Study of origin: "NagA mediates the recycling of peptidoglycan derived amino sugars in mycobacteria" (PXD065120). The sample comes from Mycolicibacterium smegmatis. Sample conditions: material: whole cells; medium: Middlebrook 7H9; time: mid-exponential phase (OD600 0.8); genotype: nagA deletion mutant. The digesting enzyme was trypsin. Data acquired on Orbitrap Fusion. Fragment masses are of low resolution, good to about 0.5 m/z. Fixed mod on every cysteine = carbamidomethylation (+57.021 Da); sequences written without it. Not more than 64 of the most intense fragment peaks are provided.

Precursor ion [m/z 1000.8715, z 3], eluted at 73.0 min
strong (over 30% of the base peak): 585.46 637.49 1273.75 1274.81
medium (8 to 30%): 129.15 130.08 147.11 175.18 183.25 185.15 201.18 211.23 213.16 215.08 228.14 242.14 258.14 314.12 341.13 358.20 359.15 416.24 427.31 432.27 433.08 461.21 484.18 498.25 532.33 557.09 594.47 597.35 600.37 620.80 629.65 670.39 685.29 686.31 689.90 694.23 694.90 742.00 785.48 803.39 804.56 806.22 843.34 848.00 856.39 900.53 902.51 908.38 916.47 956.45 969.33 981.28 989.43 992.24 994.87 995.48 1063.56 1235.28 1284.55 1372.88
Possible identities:
1) SSAGTKPATVETGAEIQVPLFINTGDRLK (secure)
Theoretical neutral mass: 2999.5928 Da
From protein: Elongation factor P (efp, A0QWR4)
Position in protein: 145-173
Measured neutral mass: 2999.593 Da
Stretches of unproven order: A3-K6, P7-V10, E11-G13, A14-E15, I16-Q17, P19-L20, N23-D26, R27-L28
Ions assigned: 129.15 -> y1-H2O; 147.11 -> y1; 175.18 -> b2; 228.14 -> b3-H2O; 242.14 -> y2-H2O; 416.24 -> y3; 532.33 -> b6; 585.46 -> b13-H2O++; 594.47 -> b13++; 620.80 -> b14-H2O++; 637.49 -> y11++; 694.23 -> b15++; 803.39 -> y7; 804.56 -> y7 isotope; 900.53 -> b10; 916.47 -> y8; 1063.56 -> y9; 1235.28 -> y23++; 1273.75 -> y11; 1274.81 -> y11 isotope; 1372.88 -> y12